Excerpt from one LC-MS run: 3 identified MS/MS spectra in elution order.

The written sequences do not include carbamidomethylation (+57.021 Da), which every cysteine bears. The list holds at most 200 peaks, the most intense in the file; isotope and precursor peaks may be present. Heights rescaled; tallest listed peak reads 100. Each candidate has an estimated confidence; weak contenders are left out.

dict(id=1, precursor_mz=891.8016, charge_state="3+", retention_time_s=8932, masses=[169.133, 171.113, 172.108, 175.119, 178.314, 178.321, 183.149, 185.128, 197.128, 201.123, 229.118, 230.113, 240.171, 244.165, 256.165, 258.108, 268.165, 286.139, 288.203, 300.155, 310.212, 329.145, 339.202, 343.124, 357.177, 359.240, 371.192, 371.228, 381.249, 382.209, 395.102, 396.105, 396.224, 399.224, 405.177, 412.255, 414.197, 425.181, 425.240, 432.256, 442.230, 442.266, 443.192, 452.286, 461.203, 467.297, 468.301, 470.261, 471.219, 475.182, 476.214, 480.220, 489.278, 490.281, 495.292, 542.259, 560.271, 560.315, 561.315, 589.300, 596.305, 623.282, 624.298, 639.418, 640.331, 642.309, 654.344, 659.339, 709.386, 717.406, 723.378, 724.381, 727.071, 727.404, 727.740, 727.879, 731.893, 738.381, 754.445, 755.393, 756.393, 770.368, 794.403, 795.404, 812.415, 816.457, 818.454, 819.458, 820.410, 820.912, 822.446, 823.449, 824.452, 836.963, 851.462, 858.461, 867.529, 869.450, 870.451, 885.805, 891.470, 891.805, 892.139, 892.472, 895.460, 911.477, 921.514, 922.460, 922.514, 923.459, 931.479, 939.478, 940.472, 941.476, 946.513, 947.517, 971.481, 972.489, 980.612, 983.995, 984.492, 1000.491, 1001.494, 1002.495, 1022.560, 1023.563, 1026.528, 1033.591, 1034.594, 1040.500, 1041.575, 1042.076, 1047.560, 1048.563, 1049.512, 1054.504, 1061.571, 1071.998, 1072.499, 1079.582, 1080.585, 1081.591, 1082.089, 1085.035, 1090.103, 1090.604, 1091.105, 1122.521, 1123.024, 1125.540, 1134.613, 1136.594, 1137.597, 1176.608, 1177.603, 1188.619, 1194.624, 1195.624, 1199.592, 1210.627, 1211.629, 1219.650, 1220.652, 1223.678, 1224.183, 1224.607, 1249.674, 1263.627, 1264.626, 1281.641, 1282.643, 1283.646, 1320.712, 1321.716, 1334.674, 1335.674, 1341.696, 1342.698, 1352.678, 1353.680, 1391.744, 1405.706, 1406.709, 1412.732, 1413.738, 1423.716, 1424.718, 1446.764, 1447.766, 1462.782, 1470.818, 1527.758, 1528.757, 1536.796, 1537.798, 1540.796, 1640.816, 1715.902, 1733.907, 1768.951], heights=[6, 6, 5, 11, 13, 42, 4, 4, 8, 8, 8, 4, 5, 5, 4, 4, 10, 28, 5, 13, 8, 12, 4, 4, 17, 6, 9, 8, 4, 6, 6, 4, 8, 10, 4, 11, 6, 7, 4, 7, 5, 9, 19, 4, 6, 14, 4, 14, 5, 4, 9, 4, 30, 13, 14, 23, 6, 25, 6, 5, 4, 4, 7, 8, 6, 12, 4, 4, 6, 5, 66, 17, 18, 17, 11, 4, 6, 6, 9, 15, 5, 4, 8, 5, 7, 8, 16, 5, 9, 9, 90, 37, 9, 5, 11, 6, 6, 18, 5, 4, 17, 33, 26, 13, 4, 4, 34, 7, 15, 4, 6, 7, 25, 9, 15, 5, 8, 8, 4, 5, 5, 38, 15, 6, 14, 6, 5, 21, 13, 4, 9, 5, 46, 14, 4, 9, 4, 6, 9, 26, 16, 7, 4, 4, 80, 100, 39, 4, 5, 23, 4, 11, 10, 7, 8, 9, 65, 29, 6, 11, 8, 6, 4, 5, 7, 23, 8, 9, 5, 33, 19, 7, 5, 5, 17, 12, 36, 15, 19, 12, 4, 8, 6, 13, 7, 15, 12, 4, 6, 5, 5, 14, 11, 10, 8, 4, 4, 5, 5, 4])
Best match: GIDIAGDLGQPVLAASDGTVVYAGSGLR at M+1
Assignment confidence: 99%
Peaks accounted for:
mz,ion
175.119,y_1 +R
288.203,y_2 +L
432.256,y_4 +SG
489.278,y_5 +G
560.315,y_6 +A
723.378,y_7 +Y
822.446,y_8 +V
921.514,y_9 +V
1022.560,y_10 +T
1079.582,y_11 +G
1281.641,y_13 +SD
1352.678,y_14 +A
1423.716,y_15 +A
1536.796,y_16 +L
171.113,b_2 +GI
286.139,b_3 +D
399.224,b_4 +I
470.261,b_5 +A
642.309,b_7 +GD
755.393,b_8 +L
812.415,b_9 +G
940.472,b_10 +Q
1136.594,b_12 +PV
1249.674,b_13 +L
1320.712,b_14 +A
1391.744,b_15 +A
1061.571,y_11-H2O
1176.608,y_12-H2O
589.300,y_12-NH3++
1263.627,y_13-H2O
1334.674,y_14-H2O
1405.706,y_15-H2O
1715.902,y_18-NH3
624.298,b_7-H2O
794.403,b_9-H2O
922.460,b_10-H2O
371.228,a_4
442.266,a_5
891.470,p+++
169.133,internal PV-CO
185.128,internal IA
197.128,internal PV
201.123,internal TV
229.118,internal ID
230.113,internal AAS
256.165,internal LAA
300.155,internal DIA
310.212,internal PVL
357.177,internal DIAG
381.249,internal PVLA
382.209,internal GQPV
396.224,internal LGQP
414.197,internal DLGQ
452.286,internal PVLAA
490.281,y_5 iso1
561.315,y_6 iso1
724.381,y_7 iso1
756.393,b_8 iso1
795.404,b_9-H2O iso1
823.449,y_8 iso1
824.452,y_8 iso2
891.805,p+++ iso1
892.139,p+++ iso2
892.472,p+++ iso3
922.514,y_9 iso1
923.459,b_10-H2O iso1
941.476,b_10 iso1
1023.563,y_10 iso1
1080.585,y_11 iso1
1081.591,y_11 iso2
1137.597,b_12 iso1
1177.603,y_12-H2O iso1
1264.626,y_13-H2O iso1
1282.643,y_13 iso1
1283.646,y_13 iso2
1321.716,b_14 iso1
1335.674,y_14-H2O iso1
1353.680,y_14 iso1
1406.709,y_15-H2O iso1
1424.718,y_15 iso1
1537.798,y_16 iso1

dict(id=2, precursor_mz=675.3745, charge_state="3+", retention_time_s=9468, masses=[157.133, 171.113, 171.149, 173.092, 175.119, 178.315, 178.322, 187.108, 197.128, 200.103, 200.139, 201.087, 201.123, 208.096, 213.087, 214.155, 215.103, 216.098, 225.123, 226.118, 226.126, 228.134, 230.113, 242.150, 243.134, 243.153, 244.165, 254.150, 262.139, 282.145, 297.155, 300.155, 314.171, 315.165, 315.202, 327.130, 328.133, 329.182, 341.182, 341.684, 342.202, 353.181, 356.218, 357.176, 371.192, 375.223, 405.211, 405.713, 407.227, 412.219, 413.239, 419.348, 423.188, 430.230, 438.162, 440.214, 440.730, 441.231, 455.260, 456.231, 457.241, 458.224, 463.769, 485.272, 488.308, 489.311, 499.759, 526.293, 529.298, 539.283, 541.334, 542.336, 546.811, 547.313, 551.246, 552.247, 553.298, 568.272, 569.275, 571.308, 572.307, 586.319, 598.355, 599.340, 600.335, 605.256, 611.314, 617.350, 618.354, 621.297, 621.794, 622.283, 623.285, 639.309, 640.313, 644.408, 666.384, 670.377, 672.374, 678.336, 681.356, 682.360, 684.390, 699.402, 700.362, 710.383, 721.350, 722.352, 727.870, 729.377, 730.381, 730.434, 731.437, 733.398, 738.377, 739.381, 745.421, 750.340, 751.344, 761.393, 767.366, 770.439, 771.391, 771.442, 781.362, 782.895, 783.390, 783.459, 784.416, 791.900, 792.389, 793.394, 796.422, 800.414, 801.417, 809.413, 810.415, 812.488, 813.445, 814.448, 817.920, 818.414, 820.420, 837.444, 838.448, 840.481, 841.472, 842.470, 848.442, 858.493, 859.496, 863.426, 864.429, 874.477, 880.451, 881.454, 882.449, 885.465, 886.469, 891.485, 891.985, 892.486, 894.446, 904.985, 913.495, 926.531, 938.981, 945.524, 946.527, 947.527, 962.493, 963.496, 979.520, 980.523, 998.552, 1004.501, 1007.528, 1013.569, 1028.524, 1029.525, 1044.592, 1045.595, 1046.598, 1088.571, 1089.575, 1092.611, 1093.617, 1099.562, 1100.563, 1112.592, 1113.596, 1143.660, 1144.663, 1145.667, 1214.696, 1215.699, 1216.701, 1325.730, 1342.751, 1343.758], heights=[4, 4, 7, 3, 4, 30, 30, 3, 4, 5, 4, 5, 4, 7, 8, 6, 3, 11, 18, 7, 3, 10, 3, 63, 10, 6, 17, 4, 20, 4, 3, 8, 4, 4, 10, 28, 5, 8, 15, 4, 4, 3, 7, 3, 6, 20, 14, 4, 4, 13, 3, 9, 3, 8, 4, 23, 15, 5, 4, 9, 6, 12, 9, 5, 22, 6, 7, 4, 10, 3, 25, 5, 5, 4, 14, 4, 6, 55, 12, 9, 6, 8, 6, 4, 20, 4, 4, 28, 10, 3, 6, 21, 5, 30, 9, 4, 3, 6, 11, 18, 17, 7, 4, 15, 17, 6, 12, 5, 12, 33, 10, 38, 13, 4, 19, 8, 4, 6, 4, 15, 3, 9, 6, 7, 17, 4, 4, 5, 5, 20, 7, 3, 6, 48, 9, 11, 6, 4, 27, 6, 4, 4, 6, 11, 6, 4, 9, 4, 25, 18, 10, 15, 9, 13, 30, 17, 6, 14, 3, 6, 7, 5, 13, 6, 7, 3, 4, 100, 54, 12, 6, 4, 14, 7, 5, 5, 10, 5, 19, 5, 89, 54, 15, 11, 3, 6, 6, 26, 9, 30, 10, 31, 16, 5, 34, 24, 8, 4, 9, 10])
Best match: LQPDNLQAVVSQIELLDK at M+1
Assignment confidence: 99%
Peaks accounted for:
mz,ion
262.139,y_2 +DK
375.223,y_3 +L
488.308,y_4 +L
617.350,y_5 +E
730.434,y_6 +I
858.493,y_7 +Q
945.524,y_8 +S
1044.592,y_9 +V
1143.660,y_10 +V
1214.696,y_11 +A
1342.751,y_12 +Q
891.485,y_16++
242.150,b_2 +LQ
568.272,b_5 +PDN
681.356,b_6 +L
809.413,b_7 +Q
880.451,b_8 +A
979.520,b_9 +V
599.340,y_5-H2O
840.481,y_7-H2O
841.472,y_7-NH3
1325.730,y_12-NH3
225.123,b_2-NH3
551.246,b_5-NH3
792.389,b_7-NH3
863.426,b_8-NH3
962.493,b_9-NH3
214.155,a_2
171.113,internal AV
187.108,internal VS
200.103,internal QA
200.139,internal NL-CO
213.087,internal PD
216.098,internal SQ
226.118,internal QP
228.134,internal NL
243.134,internal IE
297.155,internal VSQ-H2O
315.165,internal VSQ
327.130,internal PDN
329.182,internal SQI
342.202,internal LLD
353.181,internal QIE-H2O
356.218,internal IEL
371.192,internal QIE
440.214,internal PDNL
458.224,internal SQIE
639.309,internal PDNLQA
226.126,b_2-NH3 iso1
243.153,b_2 iso1
328.133,internal PDN iso1
489.311,y_4 iso1
552.247,b_5-NH3 iso1
569.275,b_5 iso1
618.354,y_5 iso1
640.313,internal PDNLQA iso1
682.360,b_6 iso1
731.437,y_6 iso1
793.394,b_7-NH3 iso1
810.415,b_7 iso1
842.470,y_7-NH3 iso1
859.496,y_7 iso1
864.429,b_8-NH3 iso1
881.454,b_8 iso1
891.985,y_16++ iso1
892.486,y_16++ iso2
946.527,y_8 iso1
947.527,y_8 iso2
963.496,b_9-NH3 iso1
980.523,b_9 iso1
1045.595,y_9 iso1
1046.598,y_9 iso2
1144.663,y_10 iso1
1145.667,y_10 iso2
1215.699,y_11 iso1
1216.701,y_11 iso2
1343.758,y_12 iso1

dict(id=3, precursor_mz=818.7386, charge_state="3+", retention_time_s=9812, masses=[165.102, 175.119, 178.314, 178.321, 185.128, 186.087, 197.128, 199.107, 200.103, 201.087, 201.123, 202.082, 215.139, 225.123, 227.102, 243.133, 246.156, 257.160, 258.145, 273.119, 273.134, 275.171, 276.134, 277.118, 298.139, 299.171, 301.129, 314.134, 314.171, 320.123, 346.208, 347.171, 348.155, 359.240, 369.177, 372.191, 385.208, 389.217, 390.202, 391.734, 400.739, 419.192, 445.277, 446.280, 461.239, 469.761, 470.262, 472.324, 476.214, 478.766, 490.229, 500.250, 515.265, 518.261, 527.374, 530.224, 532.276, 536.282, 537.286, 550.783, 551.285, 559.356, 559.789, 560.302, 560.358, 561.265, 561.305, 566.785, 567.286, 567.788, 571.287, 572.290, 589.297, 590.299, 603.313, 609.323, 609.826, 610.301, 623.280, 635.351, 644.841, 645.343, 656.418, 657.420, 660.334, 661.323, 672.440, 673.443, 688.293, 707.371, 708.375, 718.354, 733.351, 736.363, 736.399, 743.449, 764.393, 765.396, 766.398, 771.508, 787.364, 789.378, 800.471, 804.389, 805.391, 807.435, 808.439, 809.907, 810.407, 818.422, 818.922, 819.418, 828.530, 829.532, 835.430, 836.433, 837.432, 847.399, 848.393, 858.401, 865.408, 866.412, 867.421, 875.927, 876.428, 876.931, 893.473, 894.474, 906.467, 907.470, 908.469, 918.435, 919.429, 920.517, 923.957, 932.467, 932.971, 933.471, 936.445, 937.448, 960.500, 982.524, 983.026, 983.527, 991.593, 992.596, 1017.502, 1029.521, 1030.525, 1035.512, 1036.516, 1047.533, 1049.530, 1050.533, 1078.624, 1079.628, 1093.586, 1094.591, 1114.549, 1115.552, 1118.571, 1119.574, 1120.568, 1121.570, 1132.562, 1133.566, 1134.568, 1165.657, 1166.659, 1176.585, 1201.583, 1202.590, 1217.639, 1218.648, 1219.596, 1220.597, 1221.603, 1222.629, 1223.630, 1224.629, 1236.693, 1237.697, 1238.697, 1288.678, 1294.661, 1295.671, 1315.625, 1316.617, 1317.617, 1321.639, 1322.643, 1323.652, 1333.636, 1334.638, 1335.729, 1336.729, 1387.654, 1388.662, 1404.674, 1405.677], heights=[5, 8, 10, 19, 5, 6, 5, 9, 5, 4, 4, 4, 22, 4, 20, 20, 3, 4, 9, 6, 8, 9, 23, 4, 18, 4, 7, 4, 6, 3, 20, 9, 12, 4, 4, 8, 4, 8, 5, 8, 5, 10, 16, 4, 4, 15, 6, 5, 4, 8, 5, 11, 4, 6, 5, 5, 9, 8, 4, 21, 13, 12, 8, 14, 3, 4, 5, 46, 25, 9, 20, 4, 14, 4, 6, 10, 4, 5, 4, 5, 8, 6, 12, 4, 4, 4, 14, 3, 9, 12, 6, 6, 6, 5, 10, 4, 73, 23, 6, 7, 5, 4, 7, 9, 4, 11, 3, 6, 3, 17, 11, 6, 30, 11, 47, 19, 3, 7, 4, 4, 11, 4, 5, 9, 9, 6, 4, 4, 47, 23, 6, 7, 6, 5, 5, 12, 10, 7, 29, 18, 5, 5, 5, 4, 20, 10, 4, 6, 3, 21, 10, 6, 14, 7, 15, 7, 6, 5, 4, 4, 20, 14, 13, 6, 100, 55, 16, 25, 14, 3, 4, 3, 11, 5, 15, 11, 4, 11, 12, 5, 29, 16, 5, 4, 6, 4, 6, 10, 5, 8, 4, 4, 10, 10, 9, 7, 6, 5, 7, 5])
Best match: ELFQAFEALANSPEAAGFDVAQK at M+1
Assignment confidence: 99%
Peaks accounted for:
mz,ion
275.171,y_2 +QK
346.208,y_3 +A
445.277,y_4 +V
560.302,y_5 +D
707.371,y_6 +F
764.393,y_7 +G
835.430,y_8 +A
906.467,y_9 +A
1035.512,y_10 +E
1132.562,y_11 +P
566.785,y_11++
1219.596,y_12 +S
610.301,y_12++
1333.636,y_13 +N
1404.674,y_14 +A
243.133,b_2 +EL
390.202,b_3 +F
518.261,b_4 +Q
589.297,b_5 +A
736.363,b_6 +F
865.408,b_7 +E
936.445,b_8 +A
1049.530,b_9 +L
1321.639,b_12 +ANS
257.160,y_2-H2O
258.145,y_2-NH3
1017.502,y_10-H2O
1114.549,y_11-H2O
1201.583,y_12-H2O
1315.625,y_13-H2O
1316.617,y_13-NH3
1387.654,y_14-NH3
923.957,y_18-H2O++
225.123,b_2-H2O
372.191,b_3-H2O
500.250,b_4-H2O
571.287,b_5-H2O
718.354,b_6-H2O
847.399,b_7-H2O
918.435,b_8-H2O
215.139,a_2
561.305,a_5
708.375,a_6
185.128,internal AL
186.087,internal AN
199.107,internal PE-CO
200.103,internal QA
201.087,internal EA
202.082,internal NS
227.102,internal PE
273.119,internal ANS
276.134,internal FQ
277.118,internal FE
298.139,internal PEA
299.171,internal LAN
314.134,internal SPE
314.171,internal EAL
320.123,internal GFD
347.171,internal FQA
348.155,internal AFE
369.177,internal PEAA
385.208,internal EALA
389.217,internal LFQ
419.192,internal AFEA
461.239,internal FEAL
476.214,internal QAFE
446.280,y_4 iso1
567.286,y_11++ iso1
567.788,y_11++ iso2
572.290,b_5-H2O iso1
590.299,b_5 iso1
765.396,y_7 iso1
766.398,y_7 iso2
836.433,y_8 iso1
837.432,y_8 iso2
866.412,b_7 iso1
907.470,y_9 iso1
908.469,y_9 iso2
937.448,b_8 iso1
1036.516,y_10 iso1
1050.533,b_9 iso1
1115.552,y_11-H2O iso1
1133.566,y_11 iso1
1134.568,y_11 iso2
1202.590,y_12-H2O iso1
1220.597,y_12 iso1
1221.603,y_12 iso2
1317.617,y_13-NH3 iso1
1322.643,b_12 iso1
1323.652,b_12 iso2
1334.638,y_13 iso1
1388.662,y_14-NH3 iso1
1405.677,y_14 iso1

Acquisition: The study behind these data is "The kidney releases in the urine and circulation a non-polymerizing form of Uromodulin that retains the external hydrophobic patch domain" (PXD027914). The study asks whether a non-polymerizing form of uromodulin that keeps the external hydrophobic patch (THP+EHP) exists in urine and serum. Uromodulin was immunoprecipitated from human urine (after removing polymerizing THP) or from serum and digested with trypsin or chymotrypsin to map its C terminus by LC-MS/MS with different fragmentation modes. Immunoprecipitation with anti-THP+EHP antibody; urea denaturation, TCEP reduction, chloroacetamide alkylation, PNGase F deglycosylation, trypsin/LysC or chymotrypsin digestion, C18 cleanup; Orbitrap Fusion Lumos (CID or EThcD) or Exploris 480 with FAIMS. The sample: organism: Homo sapiens; method: Orbitrap Fusion Lumos, trypsin digest, EThcD. Digestion of the proteins employed trypsin. Precursor fragmentation: HCD.